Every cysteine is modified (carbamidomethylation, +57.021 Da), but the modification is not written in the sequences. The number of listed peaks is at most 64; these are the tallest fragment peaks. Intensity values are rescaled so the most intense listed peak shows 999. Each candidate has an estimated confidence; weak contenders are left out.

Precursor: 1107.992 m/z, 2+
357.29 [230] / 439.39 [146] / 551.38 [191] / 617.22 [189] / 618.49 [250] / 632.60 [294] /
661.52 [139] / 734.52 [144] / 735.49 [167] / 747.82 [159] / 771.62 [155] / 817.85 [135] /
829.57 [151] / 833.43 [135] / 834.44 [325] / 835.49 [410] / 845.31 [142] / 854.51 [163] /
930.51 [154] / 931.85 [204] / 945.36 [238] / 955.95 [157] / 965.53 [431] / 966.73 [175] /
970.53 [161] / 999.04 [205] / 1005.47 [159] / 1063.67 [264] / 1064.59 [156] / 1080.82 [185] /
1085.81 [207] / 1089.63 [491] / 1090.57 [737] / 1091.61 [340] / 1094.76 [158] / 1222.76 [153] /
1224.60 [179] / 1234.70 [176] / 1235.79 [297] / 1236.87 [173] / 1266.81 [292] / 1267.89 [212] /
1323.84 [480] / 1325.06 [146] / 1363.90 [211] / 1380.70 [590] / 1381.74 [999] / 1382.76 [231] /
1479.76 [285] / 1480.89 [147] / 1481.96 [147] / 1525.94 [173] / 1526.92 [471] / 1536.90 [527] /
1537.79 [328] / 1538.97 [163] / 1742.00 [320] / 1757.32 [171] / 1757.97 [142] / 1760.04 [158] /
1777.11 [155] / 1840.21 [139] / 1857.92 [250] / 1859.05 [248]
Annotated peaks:
| m/z | ion |
|---|---|
| 1381.74 | y13 |
| 1380.70 | b14 |
| 835.49 | y7 |
| 1537.79 | y15 |
| 834.44 | b8 |
| 1382.76 | y13 isotope |
| 357.29 | b3 |
| 735.49 | b7 |
| 1538.97 | y15 isotope |
| 930.51 | b10-H2O |
| 1757.97 | y17 |
Proposed peptides:
1) CPVTGYGVGGPGFMSDQ(deam)TLDR (35%)
2) other (65%)

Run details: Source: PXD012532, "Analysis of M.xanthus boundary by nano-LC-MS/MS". Source species: Myxococcus xanthus DK 1622. Conditions of this sample: strain: DK1622; material: colony cells from interaction zone; medium: CTT agar (1.5%); pairing: wild type with wild type (non-boundary); genotype: wild type. Digestion protease: trypsin. Mass spectrometer: LTQ Orbitrap Velos. Fragmentation method: CID. Fragments were measured at unit resolution, so match them within 0.5 m/z.